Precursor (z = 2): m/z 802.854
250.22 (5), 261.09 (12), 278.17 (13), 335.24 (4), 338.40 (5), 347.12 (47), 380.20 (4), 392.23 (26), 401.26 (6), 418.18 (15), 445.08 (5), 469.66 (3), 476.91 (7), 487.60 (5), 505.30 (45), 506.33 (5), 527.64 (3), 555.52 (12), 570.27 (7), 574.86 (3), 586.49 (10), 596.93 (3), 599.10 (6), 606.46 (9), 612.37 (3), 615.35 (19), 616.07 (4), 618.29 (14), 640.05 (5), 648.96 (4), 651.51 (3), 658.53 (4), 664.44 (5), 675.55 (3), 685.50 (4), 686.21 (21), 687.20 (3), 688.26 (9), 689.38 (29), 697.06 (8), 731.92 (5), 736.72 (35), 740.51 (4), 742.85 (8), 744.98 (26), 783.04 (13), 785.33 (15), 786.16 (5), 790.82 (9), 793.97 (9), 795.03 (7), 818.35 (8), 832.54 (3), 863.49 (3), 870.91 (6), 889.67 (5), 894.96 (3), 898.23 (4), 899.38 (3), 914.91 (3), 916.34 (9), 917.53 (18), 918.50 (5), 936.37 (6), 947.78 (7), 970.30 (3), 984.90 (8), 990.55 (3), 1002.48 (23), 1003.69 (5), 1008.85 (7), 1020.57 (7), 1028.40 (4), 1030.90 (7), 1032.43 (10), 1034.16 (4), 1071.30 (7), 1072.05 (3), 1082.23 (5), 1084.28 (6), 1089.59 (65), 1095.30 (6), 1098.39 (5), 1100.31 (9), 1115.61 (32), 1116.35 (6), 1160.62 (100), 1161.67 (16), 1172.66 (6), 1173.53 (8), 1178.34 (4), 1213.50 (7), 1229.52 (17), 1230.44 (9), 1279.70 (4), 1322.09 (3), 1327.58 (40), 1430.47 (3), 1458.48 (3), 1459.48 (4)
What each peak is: 250.22 is a2, 261.09 is b2-NH3, 278.17 is y2 or b2, 335.24 is y3, 347.12 is b3-H3PO4, 392.23 is y4, 418.18 is b4-H3PO4, 445.08 is b3, 505.30 is y5, 506.33 is y5 isotope, 615.35 is y13-H3PO4++, 618.29 is y6, 688.26 is b6, 689.38 is y7, 793.97 is prec-H2O++, 818.35 is b8-H3PO4, 898.23 is b8-H2O, 916.34 is b8, 917.53 is y9, 918.50 is y9 isotope, 970.30 is b9-NH3, 1002.48 is b10-H3PO4, 1032.43 is y10, 1089.59 is y11, 1100.31 is b10, 1115.61 is b11-H3PO4, 1160.62 is y12, 1161.67 is y12 isotope, 1172.66 is b12-H3PO4, 1213.50 is b11, 1229.52 is b13-H3PO4 or y13-H3PO4, 1327.58 is y13
Possible sequences:
1. NYS(+79.97)AGDLDAILGGMK (secure, 99%)
Mods: phosphorylation on S3; Formula: C65H106N17O26PS; Bonds covered: 10 of 14; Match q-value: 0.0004; Order not fixed by the main ion series: N1-Y2, L7-D8, G13-K15

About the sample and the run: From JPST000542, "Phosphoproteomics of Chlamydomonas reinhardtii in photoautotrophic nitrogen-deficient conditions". The study asks which phosphorylation events depend on the kinase TAR1 in Chlamydomonas reinhardtii under photoautotrophic nitrogen-deficient conditions with air containing 5% CO2. Wild type, the tar1-1 mutant and a third line (C1, probably a complemented line) were sampled at 0, 0.5 and 6 h, with four replicates each, for phosphoproteomics. Sample details: organism: Chlamydomonas reinhardtii; material: cells; genotype: tar1-1 mutant; medium: photoautotrophic, nitrogen-deficient, air with 5% CO2. Proteins were cut into peptides with trypsin. Mass spectrometer: LTQ Orbitrap. The fragment scans are low resolution (about ±0.5 m/z).